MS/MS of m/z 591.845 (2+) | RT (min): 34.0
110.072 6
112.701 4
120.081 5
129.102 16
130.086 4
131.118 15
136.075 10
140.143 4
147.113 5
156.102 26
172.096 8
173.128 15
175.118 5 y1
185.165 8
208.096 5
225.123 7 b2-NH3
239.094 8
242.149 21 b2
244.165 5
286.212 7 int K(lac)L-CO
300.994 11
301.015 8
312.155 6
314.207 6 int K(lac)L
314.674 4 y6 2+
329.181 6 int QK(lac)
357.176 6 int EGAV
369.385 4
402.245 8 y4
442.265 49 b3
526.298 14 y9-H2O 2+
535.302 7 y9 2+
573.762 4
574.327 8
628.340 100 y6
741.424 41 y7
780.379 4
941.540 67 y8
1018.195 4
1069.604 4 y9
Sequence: IQK(lac)LPEGAVR (fairly high, 90%)
Modified residues: lactylation on K3
Molecular formula: C52H91N15O16
Calculated mass: 1181.6768 Da
Explained intensity: 65%
Cleavages seen: 6 of 9
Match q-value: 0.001
Precursor neutral mass: 1181.675 Da
Stretches of unproven order: P5-E6, G7-V9

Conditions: The sample derives from Frankliniella sp. BIOUG14947-G11. Experimental condition: material: whole insect; extract: anti-lactyllysine immunoaffinity enrichment. Proteolysis: trypsin. The spectra come from Q Exactive HF, and fragmentation was by HCD.